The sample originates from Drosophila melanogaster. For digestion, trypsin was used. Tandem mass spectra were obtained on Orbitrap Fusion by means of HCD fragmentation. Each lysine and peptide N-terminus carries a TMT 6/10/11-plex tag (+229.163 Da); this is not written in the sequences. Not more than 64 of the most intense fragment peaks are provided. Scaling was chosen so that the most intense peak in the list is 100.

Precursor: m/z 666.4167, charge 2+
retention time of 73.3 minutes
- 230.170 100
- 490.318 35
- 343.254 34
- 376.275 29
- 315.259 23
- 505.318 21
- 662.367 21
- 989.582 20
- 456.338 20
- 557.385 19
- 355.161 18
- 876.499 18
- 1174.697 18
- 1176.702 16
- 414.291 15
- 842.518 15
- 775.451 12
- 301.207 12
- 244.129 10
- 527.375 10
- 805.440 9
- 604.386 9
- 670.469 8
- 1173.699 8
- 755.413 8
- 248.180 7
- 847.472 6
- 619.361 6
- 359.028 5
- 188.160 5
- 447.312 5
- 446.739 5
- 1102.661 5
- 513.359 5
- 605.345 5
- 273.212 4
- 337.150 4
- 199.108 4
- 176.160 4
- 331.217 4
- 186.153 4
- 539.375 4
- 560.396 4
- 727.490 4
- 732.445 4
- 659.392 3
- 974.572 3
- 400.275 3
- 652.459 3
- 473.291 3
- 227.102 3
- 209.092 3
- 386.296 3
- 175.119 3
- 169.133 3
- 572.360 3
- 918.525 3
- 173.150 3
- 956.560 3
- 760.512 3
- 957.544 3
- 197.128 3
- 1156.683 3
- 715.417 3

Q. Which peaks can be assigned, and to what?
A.
mz,ion
376.275,y1+
490.318,y2+
605.345,y3+
662.367,y4+
775.451,y5+
876.499,y6+
989.582,y7+
343.254,b1+
456.338,b2+
557.385,b3+
670.469,b4+
727.490,b5+
842.518,b6+
956.560,b7+
473.291,y2-NH3+
539.375,b3-H2O+
652.459,b4-H2O+
315.259,a1+
230.170,cleaved tag

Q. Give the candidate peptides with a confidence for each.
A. ILTLGDNK
Reliability: 99%

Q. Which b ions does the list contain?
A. b1, b2, b3, b4, b5, b6 and b7.

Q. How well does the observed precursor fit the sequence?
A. From the calculated m/z, 666.4186, an error of -2.8 ppm follows.

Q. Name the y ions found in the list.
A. y1, y2, y3, y4, y5, y6 and y7.

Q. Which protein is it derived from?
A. Uncharacterized protein, isoform B (Dmel\CG7420, M9PAZ8), residues 236 to 243.